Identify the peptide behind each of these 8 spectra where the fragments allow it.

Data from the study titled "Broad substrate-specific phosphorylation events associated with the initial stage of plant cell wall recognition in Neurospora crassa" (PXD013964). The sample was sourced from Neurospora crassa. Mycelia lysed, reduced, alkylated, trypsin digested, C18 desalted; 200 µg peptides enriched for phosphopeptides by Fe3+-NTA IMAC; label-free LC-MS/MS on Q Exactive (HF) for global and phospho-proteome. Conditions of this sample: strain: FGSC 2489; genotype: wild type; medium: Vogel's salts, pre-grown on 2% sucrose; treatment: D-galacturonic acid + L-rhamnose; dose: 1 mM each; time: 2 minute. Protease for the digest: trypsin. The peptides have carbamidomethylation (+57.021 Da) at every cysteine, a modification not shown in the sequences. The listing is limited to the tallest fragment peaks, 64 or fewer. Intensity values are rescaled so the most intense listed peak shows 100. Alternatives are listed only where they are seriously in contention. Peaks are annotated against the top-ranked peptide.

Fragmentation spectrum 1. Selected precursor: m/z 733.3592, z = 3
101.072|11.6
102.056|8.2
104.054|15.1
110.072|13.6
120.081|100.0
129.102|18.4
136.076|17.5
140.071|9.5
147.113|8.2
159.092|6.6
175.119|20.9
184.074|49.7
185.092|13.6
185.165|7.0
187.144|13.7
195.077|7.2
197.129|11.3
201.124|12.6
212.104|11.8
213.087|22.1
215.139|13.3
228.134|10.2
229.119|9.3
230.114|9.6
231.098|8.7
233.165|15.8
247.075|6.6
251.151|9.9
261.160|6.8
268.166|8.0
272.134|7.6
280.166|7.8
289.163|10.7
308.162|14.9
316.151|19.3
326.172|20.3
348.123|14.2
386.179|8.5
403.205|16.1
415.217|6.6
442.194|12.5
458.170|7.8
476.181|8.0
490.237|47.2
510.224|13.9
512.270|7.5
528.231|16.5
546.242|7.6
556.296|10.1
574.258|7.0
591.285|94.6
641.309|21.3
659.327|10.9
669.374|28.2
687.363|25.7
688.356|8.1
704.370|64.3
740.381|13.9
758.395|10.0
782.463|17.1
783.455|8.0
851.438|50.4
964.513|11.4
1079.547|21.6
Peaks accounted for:
175.119: y1+ +R
289.163: y2+ +N
403.205: y3+ +N
490.237: y4+ +S
591.285: y5+ +T
704.370: y6+ +L
851.438: y7+ +F
964.513: y8+ +L
1079.547: y9+ +D
231.098: b2+ +ET
546.242: b5+ +LSD
659.327: b6+ +L
758.395: b7+ +V
272.134: y2-NH3+
386.179: y3-NH3+
574.258: y5-NH3+
213.087: b2-H2O+
326.172: b3-H2O+
528.231: b5-H2O+
641.309: b6-H2O+
740.381: b7-H2O+
102.056: a1+
187.144: int TL-CO
197.129: int TL-H2O
201.124: int LS
215.139: int TL
229.119: int DL
233.165: int LF-CO
247.075: int MD
261.160: int LF
316.151: int LSD
348.123: int TMD
415.217: int SDLV
104.054: M immonium
120.081: F immonium
Leading candidate: ETLSDLVQ(+0.98)TMDLFLTSNNR (0.55); alternatively ETLSDLVQTMDLFLTSNNR picked at isotope +1 (0.35)

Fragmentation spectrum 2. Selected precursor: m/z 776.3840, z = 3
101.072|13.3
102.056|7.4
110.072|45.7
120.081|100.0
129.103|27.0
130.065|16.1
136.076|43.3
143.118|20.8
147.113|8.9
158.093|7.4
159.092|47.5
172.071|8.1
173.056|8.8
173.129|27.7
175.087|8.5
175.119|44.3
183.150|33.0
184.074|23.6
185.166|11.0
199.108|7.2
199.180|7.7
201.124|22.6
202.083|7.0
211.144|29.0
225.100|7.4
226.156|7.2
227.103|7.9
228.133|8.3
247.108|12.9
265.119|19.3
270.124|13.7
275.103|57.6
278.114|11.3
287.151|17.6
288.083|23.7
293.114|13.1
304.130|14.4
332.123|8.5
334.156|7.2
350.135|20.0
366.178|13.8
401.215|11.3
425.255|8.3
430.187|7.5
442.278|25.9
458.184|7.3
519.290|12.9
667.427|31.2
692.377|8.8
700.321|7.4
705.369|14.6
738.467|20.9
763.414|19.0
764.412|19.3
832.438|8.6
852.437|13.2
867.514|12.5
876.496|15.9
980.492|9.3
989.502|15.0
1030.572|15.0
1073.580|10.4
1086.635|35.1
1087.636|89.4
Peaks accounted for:
175.119: y1+ +R
442.278: y4+ +PVA
667.427: y6+ +PK
738.467: y7+ +A
867.514: y8+ +E
1030.572: y9+ +Y
158.093: y1-NH3+
425.255: y4-NH3+
101.072: a1+
287.151: a2+
102.056: E immonium
120.081: F immonium
136.076: Y immonium
159.092: W immonium
Leading candidate: QWFWN(+0.98)SLGFEYEAPKPVAR picked at isotope +1 (0.50); alternatively QWFWNSLGFEYEAPKPVAR picked at isotope +2 (0.35); alternatively none of these (0.15)

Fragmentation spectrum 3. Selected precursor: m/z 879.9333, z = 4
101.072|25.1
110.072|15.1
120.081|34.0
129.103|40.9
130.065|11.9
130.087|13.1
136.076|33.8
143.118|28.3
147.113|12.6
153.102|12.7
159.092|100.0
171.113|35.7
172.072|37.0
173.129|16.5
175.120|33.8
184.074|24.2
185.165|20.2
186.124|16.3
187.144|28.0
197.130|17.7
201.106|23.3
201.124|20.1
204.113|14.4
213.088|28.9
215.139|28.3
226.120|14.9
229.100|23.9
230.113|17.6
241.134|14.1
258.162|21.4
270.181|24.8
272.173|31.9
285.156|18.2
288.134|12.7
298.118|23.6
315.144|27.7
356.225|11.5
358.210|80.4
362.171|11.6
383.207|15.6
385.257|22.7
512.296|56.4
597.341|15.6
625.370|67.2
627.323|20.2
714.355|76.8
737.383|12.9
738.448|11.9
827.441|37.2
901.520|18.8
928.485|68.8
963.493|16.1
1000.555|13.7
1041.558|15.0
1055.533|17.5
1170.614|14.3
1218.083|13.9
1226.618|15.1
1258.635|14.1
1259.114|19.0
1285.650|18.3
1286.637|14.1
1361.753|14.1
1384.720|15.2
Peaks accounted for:
175.120: y1+ +R
512.296: y4+ +SHL
627.323: y5+ +D
714.355: y6+ +S
827.441: y7+ +I
928.485: y8+ +T
1041.558: y9+ +I
1170.614: y10+ +E
1285.650: y11+ +D
1384.720: y12+ +V
1259.114: y22++
215.139: b2+ +LT
197.130: b2-H2O+
383.207: b3-H2O+
187.144: a2+
285.156: int IGN
101.072: Q immonium
110.072: H immonium
159.092: W immonium
Leading candidate: LTWQSIGNVPDM(+15.99)GMTQLN(+0.98)KVDEITISDSHLR picked at isotope +1 (0.35); alternatively LTWQSIGN(+0.98)VPDM(+15.99)GMTQLNKVDEITISDSHLR picked at isotope +1 (0.20); alternatively LTWQSIGNVPDMGM(+15.99)TQLNKVDEITISDSHLR picked at isotope +2 (0.10); alternatively LTWQSIGNVPDM(+15.99)GMTQ(+0.98)LNKVDEITISDSHLR picked at isotope +1 (0.10); alternatively none of these (0.25)

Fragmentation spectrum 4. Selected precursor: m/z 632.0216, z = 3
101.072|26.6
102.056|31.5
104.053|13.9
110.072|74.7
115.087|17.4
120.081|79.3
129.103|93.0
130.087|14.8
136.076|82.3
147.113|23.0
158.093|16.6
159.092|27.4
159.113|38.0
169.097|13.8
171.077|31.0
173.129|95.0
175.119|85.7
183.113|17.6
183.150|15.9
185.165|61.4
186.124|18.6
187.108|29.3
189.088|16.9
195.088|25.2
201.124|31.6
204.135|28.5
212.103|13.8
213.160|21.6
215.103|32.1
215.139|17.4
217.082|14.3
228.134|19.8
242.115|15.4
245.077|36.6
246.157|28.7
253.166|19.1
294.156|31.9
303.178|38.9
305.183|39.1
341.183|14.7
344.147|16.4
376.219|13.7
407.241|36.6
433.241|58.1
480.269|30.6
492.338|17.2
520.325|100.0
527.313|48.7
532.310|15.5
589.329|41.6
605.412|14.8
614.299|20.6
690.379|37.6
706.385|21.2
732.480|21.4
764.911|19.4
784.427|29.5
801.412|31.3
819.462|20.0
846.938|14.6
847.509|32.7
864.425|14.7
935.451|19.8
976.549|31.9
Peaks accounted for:
147.113: y1+ +K
204.135: y2+ +G
305.183: y3+ +T
376.219: y4+ +A
433.241: y5+ +G
532.310: y6+ +V
589.329: y7+ +G
690.379: y8+ +T
195.088: b2+ +HG
294.156: b3+ +V
407.241: b4+ +L
520.325: b5+ +L
732.480: b7+ +IV
847.509: b8+ +D
976.549: b9+ +E
129.103: y1-H2O+
130.087: y1-NH3+
186.124: y2-H2O+
187.108: y2-NH3+
801.412: y9-NH3+
228.134: int VGA
344.147: int VDE
101.072: Q immonium
102.056: E immonium
110.072: H immonium
Leading candidate: HGVLLIVDEVQTGVGATGK picked at isotope +1 (0.98)
Matched intensity: 43% | Backbone bonds with an ion: 15 of 18

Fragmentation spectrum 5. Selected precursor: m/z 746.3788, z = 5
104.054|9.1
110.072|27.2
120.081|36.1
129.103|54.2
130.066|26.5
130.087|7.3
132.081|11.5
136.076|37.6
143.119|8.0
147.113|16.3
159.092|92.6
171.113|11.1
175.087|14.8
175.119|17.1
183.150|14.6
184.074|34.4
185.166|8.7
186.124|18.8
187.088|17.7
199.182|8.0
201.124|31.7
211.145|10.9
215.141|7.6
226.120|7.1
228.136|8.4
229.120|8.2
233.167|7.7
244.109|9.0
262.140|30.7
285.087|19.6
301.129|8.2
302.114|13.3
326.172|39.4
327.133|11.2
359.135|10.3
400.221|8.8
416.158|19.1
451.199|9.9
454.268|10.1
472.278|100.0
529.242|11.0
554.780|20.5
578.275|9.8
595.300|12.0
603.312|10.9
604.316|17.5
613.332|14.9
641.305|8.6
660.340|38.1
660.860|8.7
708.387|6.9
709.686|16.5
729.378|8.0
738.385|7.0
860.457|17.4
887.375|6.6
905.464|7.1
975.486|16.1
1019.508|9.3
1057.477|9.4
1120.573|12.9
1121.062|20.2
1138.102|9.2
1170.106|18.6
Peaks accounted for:
147.113: y1+ +K
262.140: y2+ +D
472.278: y4+ +PL
660.340: y6+ +GM
860.457: y8+ +IS
975.486: y9+ +D
186.124: b2+ +GK
400.221: b4+ +DV
613.332: b6+ +NV
554.780: b10++
604.316: b11++ +V
660.860: b12++ +L
709.686: b19+++
1120.573: b20++ +L
1170.106: b21++ +V
129.103: y1-H2O+
130.087: y1-NH3+
454.268: y4-H2O+
143.119: int IG-CO
171.113: int IG
183.150: int LP-CO
201.124: int IS
211.145: int LP
228.136: int IGG
229.120: int DL
244.109: int GW
301.129: int GGW
302.114: int WD
326.172: int PLD
327.133: int PND
359.135: int GWD
416.158: int GGWD
578.275: int PM(+15.99)VHP
595.300: int PFHNV
708.387: int PFHNVL
104.054: M immonium
110.072: H immonium
120.081: F immonium
159.092: W immonium
Leading candidate: GKDVNVPFHNVLPM(+15.99)VHPNDLVIGGWDISGMPLDK picked at isotope +1 (0.80); alternatively GKDVNVPFHNVLPM(+15.99)VHPN(+0.98)DLVIGGWDISGMPLDK (0.05); alternatively none of these (0.15)

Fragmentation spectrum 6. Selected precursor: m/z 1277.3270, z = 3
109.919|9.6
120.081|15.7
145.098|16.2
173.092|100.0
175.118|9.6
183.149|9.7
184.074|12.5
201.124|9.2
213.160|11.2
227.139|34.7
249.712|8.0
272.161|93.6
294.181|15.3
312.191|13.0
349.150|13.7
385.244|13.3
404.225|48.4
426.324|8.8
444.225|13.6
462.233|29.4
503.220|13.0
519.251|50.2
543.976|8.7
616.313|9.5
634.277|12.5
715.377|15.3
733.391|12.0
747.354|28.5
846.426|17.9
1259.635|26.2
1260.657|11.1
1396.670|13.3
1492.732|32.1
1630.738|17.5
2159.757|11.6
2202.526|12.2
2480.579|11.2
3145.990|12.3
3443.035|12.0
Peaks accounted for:
175.118: y1+ +R
404.225: y4+ +ATG
519.251: y5+ +D
634.277: y6+ +D
747.354: y7+ +I
846.426: y8+ +V
1259.635: y12+
1396.670: y13+ +H
173.092: b2+ +TA
272.161: b3+ +V
385.244: b4+ +L
733.391: b8+
715.377: b8-H2O+
145.098: a2+
201.124: int LS
213.160: int VL
294.181: int PLT-H2O
312.191: int PLT
349.150: int SGGF
120.081: F immonium
Leading candidate: TAVLSGGFLPLTSWLAGELGLDYAHANEVVIDDATGR picked at isotope +1 (0.90)
Matched intensity: 66% | Backbone bonds with an ion: 12 of 36

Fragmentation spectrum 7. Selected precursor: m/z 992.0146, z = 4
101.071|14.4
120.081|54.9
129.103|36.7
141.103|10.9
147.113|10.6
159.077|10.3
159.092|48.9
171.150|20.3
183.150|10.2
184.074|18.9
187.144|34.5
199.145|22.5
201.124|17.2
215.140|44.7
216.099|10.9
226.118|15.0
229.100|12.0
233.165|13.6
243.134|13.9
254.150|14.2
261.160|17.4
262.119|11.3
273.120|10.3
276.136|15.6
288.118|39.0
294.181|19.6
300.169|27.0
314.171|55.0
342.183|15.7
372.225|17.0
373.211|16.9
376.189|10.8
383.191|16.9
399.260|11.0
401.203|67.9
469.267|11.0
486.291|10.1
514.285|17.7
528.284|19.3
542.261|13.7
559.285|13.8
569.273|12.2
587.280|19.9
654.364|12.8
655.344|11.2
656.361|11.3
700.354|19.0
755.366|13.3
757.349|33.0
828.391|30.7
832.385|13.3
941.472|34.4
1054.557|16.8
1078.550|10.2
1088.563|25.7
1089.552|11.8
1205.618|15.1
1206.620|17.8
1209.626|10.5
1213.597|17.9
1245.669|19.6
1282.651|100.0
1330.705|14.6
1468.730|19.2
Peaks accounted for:
654.364: y5+
1088.563: y9+
1245.669: y22++
199.145: b2+ +VV
314.171: b3+ +D
171.150: a2+
101.071: Q immonium
120.081: F immonium
Leading candidate: VVDIFQSQGMIQQATAFLLDALKDN(+0.98)KPEHAHLQTR picked at isotope +1 (0.20); alternatively VVDIFQSQGMIQQATAFLLDALKDNKPEHAHLQTR picked at isotope +2 (0.15); alternatively VVDIFQ(+0.98)SQGMIQQATAFLLDALKDNKPEHAHLQTR picked at isotope +1 (0.05); alternatively VVDIFQSQGMIQ(+0.98)QATAFLLDALKDNKPEHAHLQTR picked at isotope +1 (0.05); alternatively none of these (0.55)

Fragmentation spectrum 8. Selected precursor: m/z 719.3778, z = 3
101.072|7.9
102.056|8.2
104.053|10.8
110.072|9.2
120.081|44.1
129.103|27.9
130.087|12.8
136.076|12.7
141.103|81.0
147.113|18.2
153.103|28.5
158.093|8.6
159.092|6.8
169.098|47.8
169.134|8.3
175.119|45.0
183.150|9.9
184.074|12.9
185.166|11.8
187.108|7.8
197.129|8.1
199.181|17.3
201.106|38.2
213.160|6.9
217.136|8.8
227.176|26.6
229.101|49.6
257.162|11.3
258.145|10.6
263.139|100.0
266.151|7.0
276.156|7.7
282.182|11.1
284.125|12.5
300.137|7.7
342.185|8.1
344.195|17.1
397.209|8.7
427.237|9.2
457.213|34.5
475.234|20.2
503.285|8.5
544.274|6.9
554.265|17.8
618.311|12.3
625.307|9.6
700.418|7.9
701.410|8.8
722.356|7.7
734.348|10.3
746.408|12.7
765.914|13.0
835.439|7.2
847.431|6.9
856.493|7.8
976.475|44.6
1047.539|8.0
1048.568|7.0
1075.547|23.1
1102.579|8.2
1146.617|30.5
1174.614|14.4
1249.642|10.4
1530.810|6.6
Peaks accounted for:
147.113: y1+ +K
276.156: y2+ +E
503.285: y4+ +NI
618.311: y5+ +D
746.408: y6+ +K
1102.579: y9+ +DQL
1249.642: y10+ +F
1530.810: y13+ +PAL
765.914: y13++
169.098: b2+ +AP
266.151: b3+ +P
625.307: b6+ +MID
722.356: b7+ +P
129.103: y1-H2O+
130.087: y1-NH3+
258.145: y2-H2O+
141.103: a2+
282.182: int PAL
284.125: int DPA
342.185: int PMI
397.209: int IDPA
457.213: int PMID
544.274: int PALFD
554.265: int PPMID
101.072: Q immonium
102.056: E immonium
104.053: M immonium
120.081: F immonium
Leading candidate: APPMIDPALFDQLKDNIEK picked at isotope +1 (0.99)
Matched intensity: 42% | Backbone bonds with an ion: 11 of 18